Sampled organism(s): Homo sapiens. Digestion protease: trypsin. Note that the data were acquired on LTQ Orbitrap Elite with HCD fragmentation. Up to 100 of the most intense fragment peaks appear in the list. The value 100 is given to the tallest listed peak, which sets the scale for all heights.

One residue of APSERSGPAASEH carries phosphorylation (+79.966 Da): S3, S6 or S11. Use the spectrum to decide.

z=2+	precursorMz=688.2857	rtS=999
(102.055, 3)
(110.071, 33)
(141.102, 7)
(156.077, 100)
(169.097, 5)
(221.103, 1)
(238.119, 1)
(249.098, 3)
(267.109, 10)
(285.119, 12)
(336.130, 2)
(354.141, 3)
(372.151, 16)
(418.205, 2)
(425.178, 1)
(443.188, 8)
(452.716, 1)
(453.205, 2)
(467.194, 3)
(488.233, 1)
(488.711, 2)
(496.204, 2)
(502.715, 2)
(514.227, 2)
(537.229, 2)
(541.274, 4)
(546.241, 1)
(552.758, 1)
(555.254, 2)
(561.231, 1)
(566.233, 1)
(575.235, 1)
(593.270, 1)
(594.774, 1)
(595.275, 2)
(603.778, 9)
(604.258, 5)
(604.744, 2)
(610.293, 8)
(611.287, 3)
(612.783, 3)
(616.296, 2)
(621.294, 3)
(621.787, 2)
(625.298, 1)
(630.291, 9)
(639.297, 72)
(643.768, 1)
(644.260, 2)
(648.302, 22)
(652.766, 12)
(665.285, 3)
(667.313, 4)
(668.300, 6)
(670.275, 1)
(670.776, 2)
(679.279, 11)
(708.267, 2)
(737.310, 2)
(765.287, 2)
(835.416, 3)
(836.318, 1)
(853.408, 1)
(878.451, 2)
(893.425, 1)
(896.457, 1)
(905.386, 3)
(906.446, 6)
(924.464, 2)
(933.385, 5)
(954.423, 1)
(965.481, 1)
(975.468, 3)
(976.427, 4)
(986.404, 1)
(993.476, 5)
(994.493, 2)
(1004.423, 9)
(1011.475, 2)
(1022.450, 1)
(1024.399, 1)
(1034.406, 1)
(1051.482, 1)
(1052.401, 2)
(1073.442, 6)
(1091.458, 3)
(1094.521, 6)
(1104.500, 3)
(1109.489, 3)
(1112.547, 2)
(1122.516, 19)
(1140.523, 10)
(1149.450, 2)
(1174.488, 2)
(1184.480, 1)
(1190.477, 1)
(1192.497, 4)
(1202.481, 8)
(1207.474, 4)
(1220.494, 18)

y(9) 2+ at 496.204 and b(5) at 541.274 will fit S6 but will not fit S3. Take y(3) at 372.151, y(4) at 443.188 and b(10) at 1004.423: this evidence fits S6 and not S11. Modified at S6: APSERS[Phospho]GPAASEH.

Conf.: 99%
Ions assigned: 156.077 = y(1) | 639.297 = precursor-H3PO4 2+ | 110.071 = immonium H | 1122.516 = b(12)-H3PO4 | 1220.494 = b(12) | 372.151 = y(3) | 285.119 = y(2) | 652.766 = y(12) 2+ | 679.279 = precursor-H2O 2+ | 267.109 = y(2)-H2O | 1004.423 = b(10) | 603.778 = y(12)-H3PO4 2+ | 443.188 = y(4) | 610.293 = b(6)-H3PO4 | 1202.481 = b(12)-H2O | 141.102 = a(2) | 668.300 = y(7) | 906.446 = b(10)-H3PO4 | 1073.442 = b(11)-H2O | 933.385 = b(9) | 169.097 = b(2) | 993.476 = b(11)-H3PO4 | 1192.497 = a(12) | 541.274 = b(5) | 667.313 = b(7)-H3PO4 | 976.427 = a(10) | 1207.474 = y(11) | 102.055 = immonium E | 1109.489 = y(11)-H3PO4 | 467.194 = b(9) 2+ | 354.141 = y(3)-H2O | 1091.458 = b(11) | 835.416 = b(9)-H3PO4 | 905.386 = a(9) | 555.254 = y(11)-H3PO4 2+ | 708.267 = b(6) | 765.287 = b(7) | 502.715 = b(10) 2+ | 644.260 = y(12)-NH3 2+ | 514.227 = y(5) | 496.204 = y(9) 2+ | 418.205 = b(9)-H3PO4 2+ | 537.229 = b(11)-H2O 2+ | 425.178 = y(4)-H2O | 643.768 = y(12)-H2O 2+ | 986.404 = b(10)-H2O | 238.119 = b(3)-H2O | 893.425 = y(9)-H3PO4 | 593.270 = y(6)-H2O